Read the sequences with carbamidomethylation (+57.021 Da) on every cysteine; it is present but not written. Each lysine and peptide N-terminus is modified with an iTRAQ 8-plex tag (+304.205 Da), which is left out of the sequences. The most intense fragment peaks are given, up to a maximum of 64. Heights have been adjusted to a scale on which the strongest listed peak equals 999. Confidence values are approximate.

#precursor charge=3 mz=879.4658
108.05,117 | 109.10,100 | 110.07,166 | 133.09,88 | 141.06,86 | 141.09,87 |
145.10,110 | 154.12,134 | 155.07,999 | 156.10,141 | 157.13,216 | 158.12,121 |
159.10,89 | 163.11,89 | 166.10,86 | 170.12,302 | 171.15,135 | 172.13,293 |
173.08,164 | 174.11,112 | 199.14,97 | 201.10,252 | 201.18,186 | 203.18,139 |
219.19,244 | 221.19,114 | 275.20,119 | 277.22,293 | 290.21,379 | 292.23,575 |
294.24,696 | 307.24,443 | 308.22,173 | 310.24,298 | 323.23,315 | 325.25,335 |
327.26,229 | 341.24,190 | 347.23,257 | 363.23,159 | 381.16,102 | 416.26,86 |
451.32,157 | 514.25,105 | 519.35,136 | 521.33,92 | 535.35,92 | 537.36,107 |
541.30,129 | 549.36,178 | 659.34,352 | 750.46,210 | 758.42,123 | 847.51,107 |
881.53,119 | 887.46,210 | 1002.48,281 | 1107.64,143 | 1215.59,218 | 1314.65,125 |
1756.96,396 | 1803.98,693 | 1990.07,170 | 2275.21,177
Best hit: DLM(ox)AWSRRVVVNELNNGVSR at M+1 40%
Fragment annotation:
108.05,117 <unassigned> | 109.10,100 <unassigned> | 110.07,166 <unassigned> | 133.09,88 <unassigned> | 141.06,86 <unassigned> | 141.09,87 <unassigned> |
145.10,110 <unassigned> | 154.12,134 <unassigned> | 155.07,999 <unassigned> | 156.10,141 <unassigned> | 157.13,216 <unassigned> | 158.12,121 <unassigned> |
159.10,89 <unassigned> | 163.11,89 <unassigned> | 166.10,86 <unassigned> | 170.12,302 <unassigned> | 171.15,135 <unassigned> | 172.13,293 <unassigned> |
173.08,164 <unassigned> | 174.11,112 <unassigned> | 199.14,97 <unassigned> | 201.10,252 <unassigned> | 201.18,186 <unassigned> | 203.18,139 <unassigned> |
219.19,244 <unassigned> | 221.19,114 <unassigned> | 275.20,119 <unassigned> | 277.22,293 <unassigned> | 290.21,379 <unassigned> | 292.23,575 <unassigned> |
294.24,696 <unassigned> | 307.24,443 <unassigned> | 308.22,173 <unassigned> | 310.24,298 <unassigned> | 323.23,315 <unassigned> | 325.25,335 <unassigned> |
327.26,229 <unassigned> | 341.24,190 <unassigned> | 347.23,257 <unassigned> | 363.23,159 <unassigned> | 381.16,102 <unassigned> | 416.26,86 <unassigned> |
451.32,157 <unassigned> | 514.25,105 <unassigned> | 519.35,136 <unassigned> | 521.33,92 <unassigned> | 535.35,92 <unassigned> | 537.36,107 <unassigned> |
541.30,129 <unassigned> | 549.36,178 <unassigned> | 659.34,352 <unassigned> | 750.46,210 <unassigned> | 758.42,123 <unassigned> | 847.51,107 <unassigned> |
881.53,119 <unassigned> | 887.46,210 <unassigned> | 1002.48,281 <y9> | 1107.64,143 <unassigned> | 1215.59,218 <unassigned> | 1314.65,125 <unassigned> |
1756.96,396 <unassigned> | 1803.98,693 <unassigned> | 1990.07,170 <b14> | 2275.21,177 <b17>

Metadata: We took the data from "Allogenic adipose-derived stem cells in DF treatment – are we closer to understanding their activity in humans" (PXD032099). Derived from Homo sapiens. The sample: material: wound scraping; clinical group: neuropathic diabetic foot ulcer. Cleaved with trypsin. Data were collected on Q Exactive. Multiply charged fragments may be listed at their singly charged m/z, since the data were charge-deconvoluted.